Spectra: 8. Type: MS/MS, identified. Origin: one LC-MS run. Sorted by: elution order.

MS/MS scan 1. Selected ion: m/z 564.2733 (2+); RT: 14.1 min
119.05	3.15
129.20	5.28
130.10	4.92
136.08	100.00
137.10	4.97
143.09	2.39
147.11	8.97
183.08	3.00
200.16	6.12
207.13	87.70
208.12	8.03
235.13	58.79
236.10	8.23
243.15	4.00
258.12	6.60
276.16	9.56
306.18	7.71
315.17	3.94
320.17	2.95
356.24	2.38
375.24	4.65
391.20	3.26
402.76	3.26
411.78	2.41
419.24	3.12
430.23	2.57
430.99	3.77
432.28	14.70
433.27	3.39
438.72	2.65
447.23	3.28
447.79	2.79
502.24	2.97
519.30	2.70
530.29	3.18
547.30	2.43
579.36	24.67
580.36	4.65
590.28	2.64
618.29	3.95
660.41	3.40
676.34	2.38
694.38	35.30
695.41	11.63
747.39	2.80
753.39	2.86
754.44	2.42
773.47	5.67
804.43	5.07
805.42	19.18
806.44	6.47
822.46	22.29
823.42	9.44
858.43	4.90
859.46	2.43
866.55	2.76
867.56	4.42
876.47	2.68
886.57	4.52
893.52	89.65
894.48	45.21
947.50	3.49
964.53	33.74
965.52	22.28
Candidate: YAAQDFGVEK - secure
Modified residues: none; From protein: Iron-containing alcohol dehydrogenase (Nmar_1110, A9A4M8); Position in protein: 93-102
Annotated peaks: y1 +K 147.11; y2 +E 276.16; y3 +V 375.24; y4 +G 432.28; y5 +F 579.36; y6 +D 694.38; y7 +Q 822.46; y7^2 411.78; y8 +A 893.52; y8^2 447.23; y9 +A 964.53; b2 +YA 235.13; b3 +A 306.18; b7 753.39; y1-18 129.20; y2-18 258.12; y6-18 676.34; y7-18 804.43; y7-17 805.42; y8-17 876.47; y9-17 947.50; a2 207.13; y4 13C 433.27; y5 13C 580.36; y6 13C 695.41; y7-17 13C 806.44; y7 13C 823.42; y8 13C 894.48; y9 13C 965.52

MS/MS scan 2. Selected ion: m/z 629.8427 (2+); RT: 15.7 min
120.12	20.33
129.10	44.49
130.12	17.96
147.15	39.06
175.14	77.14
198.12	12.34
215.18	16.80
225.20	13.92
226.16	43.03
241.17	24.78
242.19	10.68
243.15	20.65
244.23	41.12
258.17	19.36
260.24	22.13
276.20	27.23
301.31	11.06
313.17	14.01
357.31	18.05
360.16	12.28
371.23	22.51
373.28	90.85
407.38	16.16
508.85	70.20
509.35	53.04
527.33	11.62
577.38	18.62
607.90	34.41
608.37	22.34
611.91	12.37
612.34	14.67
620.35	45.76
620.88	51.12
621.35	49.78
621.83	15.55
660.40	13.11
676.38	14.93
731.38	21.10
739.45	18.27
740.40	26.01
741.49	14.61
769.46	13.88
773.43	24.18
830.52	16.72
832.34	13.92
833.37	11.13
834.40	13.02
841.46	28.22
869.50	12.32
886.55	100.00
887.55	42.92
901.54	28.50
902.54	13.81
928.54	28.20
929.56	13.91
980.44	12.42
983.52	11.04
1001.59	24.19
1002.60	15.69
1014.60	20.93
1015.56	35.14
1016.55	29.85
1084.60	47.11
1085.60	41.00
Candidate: TRDPLVSISDR - secure
Modified residues: none; From protein: Exosome complex component Rrp4 (rrp4, A9A5C8); Position in protein: 125-135
Annotated peaks: y1 +R 175.14; y5 577.38; y6 +V 676.38; y8 +PL 886.55; y9 +D 1001.59; b2 +TR 258.17; b3 +D 373.28; b7 769.46; b10 +ISD 1084.60; y3-17 360.16; y8-17 869.50; y9-18 983.52; b2-17 241.17; precursor-18^2 620.88; y8 13C 887.55; y9 13C 1002.60; b10 13C 1085.60

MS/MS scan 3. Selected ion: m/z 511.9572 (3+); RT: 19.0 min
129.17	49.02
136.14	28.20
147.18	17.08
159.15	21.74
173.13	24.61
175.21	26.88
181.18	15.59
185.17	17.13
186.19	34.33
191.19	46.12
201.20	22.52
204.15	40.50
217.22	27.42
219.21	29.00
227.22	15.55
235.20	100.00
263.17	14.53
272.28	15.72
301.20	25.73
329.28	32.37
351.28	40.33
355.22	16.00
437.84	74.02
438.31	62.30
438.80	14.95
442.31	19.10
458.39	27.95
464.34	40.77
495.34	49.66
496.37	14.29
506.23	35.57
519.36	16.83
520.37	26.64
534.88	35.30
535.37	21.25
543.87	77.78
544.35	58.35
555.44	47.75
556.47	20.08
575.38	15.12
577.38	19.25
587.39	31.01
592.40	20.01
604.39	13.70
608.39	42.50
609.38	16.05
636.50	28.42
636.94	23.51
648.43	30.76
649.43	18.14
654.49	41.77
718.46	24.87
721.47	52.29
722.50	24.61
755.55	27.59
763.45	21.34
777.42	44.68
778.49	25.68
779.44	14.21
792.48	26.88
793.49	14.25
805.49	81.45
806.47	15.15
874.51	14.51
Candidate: DFGKPPHTVIIPGR - secure
Modified residues: none; From protein: Diphthine synthase (Nmar_1297, A9A1L4); Position in protein: 224-237
Annotated peaks: y1 +R 175.21; y3 +PG 329.28; y4 +I 442.31; y5 +I 555.44; y6 +V 654.49; y7 +T 755.55; y9^2 +PH 495.34; y10^2 +P 543.87; b2 +DF 263.17; a2 235.20; y12^2 or y6-18 636.50; precursor-18^3 506.23; y5 13C 556.47

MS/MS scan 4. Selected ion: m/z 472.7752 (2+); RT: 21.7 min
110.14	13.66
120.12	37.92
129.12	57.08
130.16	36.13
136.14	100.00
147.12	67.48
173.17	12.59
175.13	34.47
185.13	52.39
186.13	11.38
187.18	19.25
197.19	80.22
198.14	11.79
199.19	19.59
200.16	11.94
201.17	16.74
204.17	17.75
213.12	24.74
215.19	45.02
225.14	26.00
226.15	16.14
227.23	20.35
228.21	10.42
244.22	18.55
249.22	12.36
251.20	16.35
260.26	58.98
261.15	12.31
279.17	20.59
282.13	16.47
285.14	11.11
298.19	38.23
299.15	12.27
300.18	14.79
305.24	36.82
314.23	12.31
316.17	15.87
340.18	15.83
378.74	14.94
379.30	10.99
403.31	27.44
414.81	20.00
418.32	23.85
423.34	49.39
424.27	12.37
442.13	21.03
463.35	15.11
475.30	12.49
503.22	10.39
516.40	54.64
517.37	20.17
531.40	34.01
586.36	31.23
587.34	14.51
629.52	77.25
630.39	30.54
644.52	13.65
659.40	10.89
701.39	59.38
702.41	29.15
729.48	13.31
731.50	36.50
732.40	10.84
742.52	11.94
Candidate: DSILIVER - probable
Modified residues: none; From protein: Peptidase S8 and S53 subtilisin kexin sedolisin (Nmar_0393, A9A590); Position in protein: 252-259
Annotated peaks: y3 +VER 403.31; y4 +I 516.40; y5 +L 629.52; y6 +I 742.52; b3 +DSI 316.17; b2-18 185.13; b3-18 298.19; y1 or a2 175.13; y4 13C 517.37; y5 13C 630.39

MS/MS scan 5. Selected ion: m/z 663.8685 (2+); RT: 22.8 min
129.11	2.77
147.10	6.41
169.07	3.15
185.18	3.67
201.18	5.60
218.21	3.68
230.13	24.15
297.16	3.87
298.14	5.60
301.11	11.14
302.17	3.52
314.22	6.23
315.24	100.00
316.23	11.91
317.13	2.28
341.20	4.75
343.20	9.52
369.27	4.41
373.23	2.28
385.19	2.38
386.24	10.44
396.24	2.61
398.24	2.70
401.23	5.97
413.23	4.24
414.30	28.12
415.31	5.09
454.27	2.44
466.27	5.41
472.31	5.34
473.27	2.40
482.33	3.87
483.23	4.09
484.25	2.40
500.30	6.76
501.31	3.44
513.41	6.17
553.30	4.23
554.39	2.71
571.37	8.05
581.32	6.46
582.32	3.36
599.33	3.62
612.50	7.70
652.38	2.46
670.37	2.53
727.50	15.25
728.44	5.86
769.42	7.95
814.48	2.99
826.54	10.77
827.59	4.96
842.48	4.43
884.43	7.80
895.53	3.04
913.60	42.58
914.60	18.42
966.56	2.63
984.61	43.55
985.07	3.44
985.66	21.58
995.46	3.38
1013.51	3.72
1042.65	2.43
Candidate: GGDIASVDVVVPAK - secure
Modified residues: none; From protein: Large ribosomal subunit protein uL10 (rpl10, A9A578); Position in protein: 113-126
Annotated peaks: y1 +K 147.10; y2 +A 218.21; y3 +P 315.24; y5 +VV 513.41; y6 +V 612.50; y7 +D 727.50; y8 +V 826.54; y9 +S 913.60; y10 +A 984.61; b3 +GGD 230.13; b4 +I 343.20; b6 +AS 501.31; b9 +VDV 814.48; y1-18 129.11; y2-17 201.18; y10-18 966.56; b5-18 396.24; b6-18 483.23; a5 386.24; y4 or b5 414.30; y7 13C 728.44; y8 13C 827.59; y9 13C 914.60

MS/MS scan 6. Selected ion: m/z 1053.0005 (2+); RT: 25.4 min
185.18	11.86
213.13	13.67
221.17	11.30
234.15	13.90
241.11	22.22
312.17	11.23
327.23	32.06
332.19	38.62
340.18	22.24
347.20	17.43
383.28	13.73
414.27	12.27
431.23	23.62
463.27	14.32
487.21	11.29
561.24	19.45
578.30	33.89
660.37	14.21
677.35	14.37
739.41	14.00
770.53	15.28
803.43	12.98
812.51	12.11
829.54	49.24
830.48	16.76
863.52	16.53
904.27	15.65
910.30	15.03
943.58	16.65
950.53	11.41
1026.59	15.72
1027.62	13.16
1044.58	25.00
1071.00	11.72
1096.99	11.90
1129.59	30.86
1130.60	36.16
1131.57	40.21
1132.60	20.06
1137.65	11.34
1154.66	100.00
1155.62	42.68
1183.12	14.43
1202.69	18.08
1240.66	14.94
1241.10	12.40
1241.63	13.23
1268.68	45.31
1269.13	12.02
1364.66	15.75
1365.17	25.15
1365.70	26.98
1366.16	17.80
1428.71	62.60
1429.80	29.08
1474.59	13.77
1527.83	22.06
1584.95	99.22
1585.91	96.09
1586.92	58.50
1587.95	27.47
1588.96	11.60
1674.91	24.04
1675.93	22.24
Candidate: NGC(+57.02)VFVC(+57.02)NPNNPTGNIISK - secure
Modified residues: carbamidomethylation on C3 and carbamidomethylation on C7; From protein: threonine-phosphate decarboxylase (Nmar_1585, A9A603); Position in protein: 149-167
Annotated peaks: y2 +SK 234.15; y3 +I 347.20; y8 829.54; y9 +N 943.58; y11 +PN 1154.66; y12 +N 1268.68; y13 +C(+57.02) 1428.71; y14 +V 1527.83; y15 +F 1674.91; b3 +NGC(+57.02) 332.19; b4 +V 431.23; b5 +F 578.30; b6 +V 677.35; b13 1474.59; y8-17 812.51; y11-17 1137.65; b4-17 414.27; b5-17 561.24; b6-17 660.37; y8 13C 830.48; y11 13C 1155.62; y13 13C 1429.80; y15 13C 1675.93

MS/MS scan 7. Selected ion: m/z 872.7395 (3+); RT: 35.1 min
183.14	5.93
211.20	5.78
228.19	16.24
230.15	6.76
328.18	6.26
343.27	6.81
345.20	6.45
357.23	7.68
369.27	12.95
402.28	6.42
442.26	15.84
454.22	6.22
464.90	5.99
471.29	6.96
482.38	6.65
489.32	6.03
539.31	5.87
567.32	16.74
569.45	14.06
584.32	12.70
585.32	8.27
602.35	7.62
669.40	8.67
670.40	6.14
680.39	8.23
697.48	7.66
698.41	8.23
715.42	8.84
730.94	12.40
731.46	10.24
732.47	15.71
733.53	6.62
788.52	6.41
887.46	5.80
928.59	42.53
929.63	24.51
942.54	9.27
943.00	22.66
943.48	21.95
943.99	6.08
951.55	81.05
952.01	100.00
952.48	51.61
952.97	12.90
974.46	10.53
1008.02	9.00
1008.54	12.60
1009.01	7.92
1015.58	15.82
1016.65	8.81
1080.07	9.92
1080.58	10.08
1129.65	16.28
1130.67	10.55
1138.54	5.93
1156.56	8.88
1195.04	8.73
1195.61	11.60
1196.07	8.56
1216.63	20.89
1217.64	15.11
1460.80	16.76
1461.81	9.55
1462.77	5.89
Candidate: INDDGSIPDDNPFSNSPVYSLGHR - secure
Modified residues: none; From protein: Glucose sorbosone dehydrogenase (Nmar_1561, A9A5X9); Position in protein: 194-217
Annotated peaks: y3 +GHR 369.27; y4 +L 482.38; y5 +S 569.45; y6 +Y 732.47; y8 +PV 928.59; y8^2 464.90; y9 +S 1015.58; y10 +N 1129.65; y11 +S 1216.63; y13 +PF 1460.80; y13^2 730.94; y17^2 951.55; y18^2 +I 1008.02; y20^2 +GS 1080.07; y22^2 +DD 1195.04; b2 +IN 228.19; b3 +D 343.27; b6 +DGS 602.35; b7 +I 715.42; b11 1156.56; y17-18^2 942.54; b2-17 211.20; b6-18 584.32; b7-18 697.48; b7-17 698.41; b11-18 1138.54; y6 13C 733.53; y8 13C 929.63; y9 13C 1016.65; y10 13C 1130.67; y11 13C 1217.64; y13 13C 1461.81

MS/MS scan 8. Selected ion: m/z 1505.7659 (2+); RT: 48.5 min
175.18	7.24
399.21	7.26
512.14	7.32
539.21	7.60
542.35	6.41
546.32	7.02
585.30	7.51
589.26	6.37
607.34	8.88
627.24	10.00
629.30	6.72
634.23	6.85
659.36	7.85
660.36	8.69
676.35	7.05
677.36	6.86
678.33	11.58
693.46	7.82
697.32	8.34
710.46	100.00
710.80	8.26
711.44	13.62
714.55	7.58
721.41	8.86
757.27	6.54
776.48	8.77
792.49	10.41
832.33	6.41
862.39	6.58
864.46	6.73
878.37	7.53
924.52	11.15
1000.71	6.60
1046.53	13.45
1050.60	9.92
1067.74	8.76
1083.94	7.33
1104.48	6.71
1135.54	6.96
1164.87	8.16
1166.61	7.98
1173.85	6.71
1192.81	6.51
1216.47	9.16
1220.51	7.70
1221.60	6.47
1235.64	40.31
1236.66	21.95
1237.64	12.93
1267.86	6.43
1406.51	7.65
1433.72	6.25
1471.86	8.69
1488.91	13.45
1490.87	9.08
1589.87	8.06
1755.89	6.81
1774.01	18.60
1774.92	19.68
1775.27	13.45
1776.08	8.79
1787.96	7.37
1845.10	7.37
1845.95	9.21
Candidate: INAEDTFLDFAPSTGPVPDVTIPAGPNVR - probable
Modified residues: none; From protein: Carbamoyl-phosphate synthase L chain ATP-binding (Nmar_0273, A9A341); Position in protein: 339-367
Annotated peaks: y1 +R 175.18; y5 542.35; y7 +PA 710.46; y9 +TI 924.52; y12 +PDV 1235.64; y15 +GPV 1488.91; y16 +T 1589.87; y18 +PS 1774.01; y19 +A 1845.10; b10 1166.61; b11 +A 1237.64; y7-17 693.46; y15-17 1471.86; y18-18 1755.89; b6-17 627.24; b11-17 1220.51; b11-17 13C 1221.60; y12 13C 1236.66; y18 13C 1774.92; y19 13C 1845.95

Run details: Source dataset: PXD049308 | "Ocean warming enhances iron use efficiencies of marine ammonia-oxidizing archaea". The sample was prepared from Nitrosopumilus maritimus SCM1. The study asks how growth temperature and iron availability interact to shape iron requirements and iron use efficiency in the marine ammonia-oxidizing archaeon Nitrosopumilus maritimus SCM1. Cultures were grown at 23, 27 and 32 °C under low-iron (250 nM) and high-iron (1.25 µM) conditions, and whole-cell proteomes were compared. Proteins were subjected to digestion with trypsin. The spectra were recorded on Orbitrap Fusion. Low-resolution MS/MS; allow 0.5 m/z on fragment masses.